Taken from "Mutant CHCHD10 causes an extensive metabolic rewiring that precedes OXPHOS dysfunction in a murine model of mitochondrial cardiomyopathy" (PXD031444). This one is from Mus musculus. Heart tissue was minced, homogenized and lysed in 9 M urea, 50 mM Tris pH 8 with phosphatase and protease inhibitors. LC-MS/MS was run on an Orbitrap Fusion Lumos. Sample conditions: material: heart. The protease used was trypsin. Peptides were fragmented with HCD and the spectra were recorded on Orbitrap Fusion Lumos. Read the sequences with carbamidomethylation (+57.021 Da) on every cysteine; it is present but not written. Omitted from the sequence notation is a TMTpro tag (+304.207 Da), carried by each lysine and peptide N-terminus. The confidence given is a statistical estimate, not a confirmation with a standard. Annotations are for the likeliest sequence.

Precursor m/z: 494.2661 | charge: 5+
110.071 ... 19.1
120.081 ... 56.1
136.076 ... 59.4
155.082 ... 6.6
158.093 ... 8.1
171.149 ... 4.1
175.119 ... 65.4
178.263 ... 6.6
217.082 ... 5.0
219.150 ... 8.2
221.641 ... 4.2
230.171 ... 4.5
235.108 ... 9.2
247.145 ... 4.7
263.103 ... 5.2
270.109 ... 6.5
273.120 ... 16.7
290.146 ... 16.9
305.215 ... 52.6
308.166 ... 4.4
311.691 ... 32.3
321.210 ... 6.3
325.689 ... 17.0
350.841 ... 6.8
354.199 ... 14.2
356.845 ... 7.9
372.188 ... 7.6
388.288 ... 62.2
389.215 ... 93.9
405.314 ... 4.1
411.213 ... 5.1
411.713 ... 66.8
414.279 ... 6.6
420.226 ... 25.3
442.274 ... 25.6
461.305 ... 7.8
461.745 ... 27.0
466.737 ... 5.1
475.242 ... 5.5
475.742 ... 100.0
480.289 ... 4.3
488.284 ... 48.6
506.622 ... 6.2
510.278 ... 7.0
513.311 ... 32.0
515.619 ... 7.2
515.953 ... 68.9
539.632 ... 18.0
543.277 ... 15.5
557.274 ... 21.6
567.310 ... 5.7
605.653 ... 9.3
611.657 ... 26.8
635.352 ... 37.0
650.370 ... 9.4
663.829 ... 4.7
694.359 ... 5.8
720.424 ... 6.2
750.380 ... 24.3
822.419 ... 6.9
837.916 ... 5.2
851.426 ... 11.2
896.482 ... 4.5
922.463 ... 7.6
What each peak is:
- 110.07: imm. H
- 120.08: imm. F
- 136.08: imm. Y
- 158.09: y1-NH3
- 175.12: y1
- 217.08: int TD
- 219.15: int FV-CO
- 221.64: b1^2
- 235.11: int DF-CO
- 247.15: int FV
- 263.10: int DF
- 273.12: y2-NH3
- 290.15: y2
- 305.22: cleaved tag
- 325.69: b3^2
- 354.20: b4^2
- 372.19: y3-NH3
- 389.22: y3
- 411.71: b5^2
- 414.28: a1
- 442.27: b1
- 466.74: b6-H2O^2
- 475.74: b6^2
- 488.28: y4
- 513.31: b2
- 515.95: b8^3
- 539.63: b9^3
- 557.27: b7^2
- 611.66: b11^3
- 635.35: y5
- 650.37: b3
- 720.42: int KATD
- 750.38: y6
- 822.42: b5
- 851.43: y7
- 922.46: y8
Call: HAHGDQYKATDFVVDR (confident)
PTMs: only the fixed ones
Molecular formula: C97[13C]14H169N27[15N]4O32
Explained intensity: 77%
From protein: Isocitrate dehydrogenase [NADP], mitochondrial (Idh2, P54071)
Species: Mus musculus
Order not fixed by the main ion series: none